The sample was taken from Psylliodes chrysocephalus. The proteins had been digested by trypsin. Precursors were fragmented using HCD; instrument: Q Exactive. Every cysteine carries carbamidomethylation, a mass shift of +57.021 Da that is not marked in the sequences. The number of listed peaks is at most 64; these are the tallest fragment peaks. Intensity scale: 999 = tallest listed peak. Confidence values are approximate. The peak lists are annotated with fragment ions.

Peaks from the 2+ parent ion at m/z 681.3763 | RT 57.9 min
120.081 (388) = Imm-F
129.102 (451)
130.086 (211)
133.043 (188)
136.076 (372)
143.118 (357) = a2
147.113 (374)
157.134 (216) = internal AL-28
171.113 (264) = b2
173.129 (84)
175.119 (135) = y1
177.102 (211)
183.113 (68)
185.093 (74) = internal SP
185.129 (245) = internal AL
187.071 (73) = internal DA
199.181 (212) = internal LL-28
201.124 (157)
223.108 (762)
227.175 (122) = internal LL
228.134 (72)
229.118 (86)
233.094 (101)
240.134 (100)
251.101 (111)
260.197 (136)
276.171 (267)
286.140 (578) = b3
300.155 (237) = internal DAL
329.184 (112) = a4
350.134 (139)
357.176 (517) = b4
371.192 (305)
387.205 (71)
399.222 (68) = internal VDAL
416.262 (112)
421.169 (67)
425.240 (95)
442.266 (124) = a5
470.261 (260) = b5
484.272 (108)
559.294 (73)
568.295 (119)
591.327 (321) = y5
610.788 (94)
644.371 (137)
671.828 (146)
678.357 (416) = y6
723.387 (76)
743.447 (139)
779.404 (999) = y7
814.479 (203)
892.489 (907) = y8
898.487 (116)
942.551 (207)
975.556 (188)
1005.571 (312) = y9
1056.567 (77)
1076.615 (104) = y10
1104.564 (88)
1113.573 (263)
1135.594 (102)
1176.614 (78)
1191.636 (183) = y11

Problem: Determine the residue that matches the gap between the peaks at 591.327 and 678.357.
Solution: Measured gap 87.030 versus residue mass 87.032: a match to serine (S).

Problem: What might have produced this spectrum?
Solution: AVDALLTSPFATR (99%)

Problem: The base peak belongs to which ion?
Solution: Identity of m/z 779.404: y7 - the last 7 residues (TSPFATR), charge 1+.

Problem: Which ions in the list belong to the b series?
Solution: b2, b3, b4 and b5.

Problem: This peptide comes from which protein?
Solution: Translocation protein SEC62 (PSYICH_LOCUS7613, A0A9P0CQQ7), residues 59 to 71.